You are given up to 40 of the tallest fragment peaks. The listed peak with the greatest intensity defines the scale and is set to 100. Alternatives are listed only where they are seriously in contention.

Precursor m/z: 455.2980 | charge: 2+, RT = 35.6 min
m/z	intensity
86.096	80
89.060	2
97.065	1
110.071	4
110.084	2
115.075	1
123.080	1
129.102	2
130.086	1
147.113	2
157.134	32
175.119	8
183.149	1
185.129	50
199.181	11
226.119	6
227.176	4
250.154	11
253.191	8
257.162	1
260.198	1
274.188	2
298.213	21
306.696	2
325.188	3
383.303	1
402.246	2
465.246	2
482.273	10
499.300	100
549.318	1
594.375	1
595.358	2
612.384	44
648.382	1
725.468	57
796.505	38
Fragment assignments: 175.119 y(1)+ +R; 274.188 y(2)+ +V; 402.246 y(3)+ +Q; 499.300 y(4)+ +P; 250.154 y(4)++; 612.384 y(5)+ +L; 306.696 y(5)++; 725.468 y(6)+ +I; 796.505 y(7)+ +A; 185.129 b(2)+ +IA; 298.213 b(3)+ +I; 257.162 y(2)-NH3+; 482.273 y(4)-NH3+; 595.358 y(5)-NH3+; 157.134 a(2)+; 199.181 internal IL-CO; 226.119 internal PQ; 227.176 internal IL; 325.188 internal PQV; 86.096 L/I immonium
Suggested sequence: IAILPQVR (0.99)
Molecular formula: C42H76N12O10 | Monoisotopic mass: 908.5807 Da | Share of listed intensity explained: 94% | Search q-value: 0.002 | Measured neutral mass: 908.581 Da | Cleavage: one end was not made by the enzyme | Residues the ladder does not order: none

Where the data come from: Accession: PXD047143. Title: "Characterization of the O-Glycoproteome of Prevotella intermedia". Sampled organism(s): Prevotella intermedia ATCC 25611 = DSM 20706. Recorded for this sample: strain: ATCC 25611. enzyme=trypsin. The data come from Orbitrap Fusion Lumos.